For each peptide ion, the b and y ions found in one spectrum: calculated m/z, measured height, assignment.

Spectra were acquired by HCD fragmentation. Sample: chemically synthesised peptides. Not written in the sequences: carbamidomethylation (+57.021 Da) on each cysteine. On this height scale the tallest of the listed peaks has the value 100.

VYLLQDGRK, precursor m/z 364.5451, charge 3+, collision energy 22
147.113 1 y1
180.621 2 y3^2
263.139 12 b2
302.164 7 y5^2
358.706 31 y6^2
360.235 7 y3
376.223 2 b3
415.248 100 y7^2
475.262 12 y4
496.780 93 y8^2
603.321 27 y5
716.405 17 y6

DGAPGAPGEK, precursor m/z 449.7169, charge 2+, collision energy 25
173.056 26 b2
244.093 13 b3
328.174 100 y7^2
363.693 3 y8^2
430.230 8 y4
501.267 2 y5
558.288 7 y6
655.341 52 y7

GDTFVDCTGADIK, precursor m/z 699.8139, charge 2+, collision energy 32
147.113 11 y1
173.056 5 b2
260.197 23 y2
274.103 40 b3
375.224 13 y3
421.172 10 b4
446.261 4 y4
503.282 16 y5
520.240 5 b5
563.266 2 y10^2
604.330 15 y6
764.361 29 y7
879.388 100 y8
978.456 71 y9
1125.525 17 y10
1226.572 2 y11

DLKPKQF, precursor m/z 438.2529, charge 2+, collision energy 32
166.086 46 y1
229.118 9 b2
294.145 32 y2
324.197 19 y5^2
380.739 9 y6^2
422.240 20 y3
519.293 100 y4
582.361 13 b5
647.388 51 y5
710.420 6 b6

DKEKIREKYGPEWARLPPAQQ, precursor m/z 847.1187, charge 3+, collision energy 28
147.076 100 y1
244.129 37 b2
275.135 19 y2
373.172 12 b3
443.225 17 y4
514.298 12 b8^2
540.278 66 y5
595.830 22 b9^2
624.341 31 b10^2
653.362 8 y6
737.388 24 b12^2
756.883 5 y13^2
809.463 31 y7
830.428 20 b13^2
865.947 8 b14^2
880.500 17 y8
943.997 34 b15^2
963.503 7 y16^2
1000.539 44 b16^2
1020.045 12 y17^2
1049.066 14 b17^2
1066.579 19 y9
1084.092 15 y18^2
1133.111 68 b19^2
1148.614 22 y19^2
1197.140 61 b20^2
1247.674 7 b10
1349.696 7 y12

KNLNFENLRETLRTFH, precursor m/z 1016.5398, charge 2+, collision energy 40
156.077 100 y1
243.145 16 b2
303.145 20 y2
356.229 18 b3
404.193 9 y3
470.272 4 b4
560.294 5 y4
617.341 4 b5
643.852 6 y10^2
680.354 3 b11^2
746.383 4 b6
774.426 13 y6
781.907 5 y12^2
814.947 9 b13^2
865.471 5 b14^2
903.468 10 y7
939.005 14 b15^2

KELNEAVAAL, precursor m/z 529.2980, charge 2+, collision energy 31
132.102 83 y1
203.139 64 y2
258.145 3 b2
274.176 8 y3
307.661 7 b5^2
343.179 27 b6^2
371.229 6 b3
392.714 12 b7^2
485.272 3 b4
614.314 30 b5
685.352 88 b6
784.420 100 b7
855.457 82 b8
926.494 27 b9

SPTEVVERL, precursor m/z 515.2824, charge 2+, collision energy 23
132.102 7 y1
185.092 47 b2
286.140 13 b3
288.203 11 y2
415.182 38 b4
417.246 25 y3
423.240 31 y7^2
449.735 39 b8^2
471.766 98 y8^2
514.251 36 b5
516.314 95 y4
613.319 10 b6
615.382 100 y5
742.362 5 b7
744.425 57 y6
845.473 94 y7
898.463 3 b8
942.525 4 y8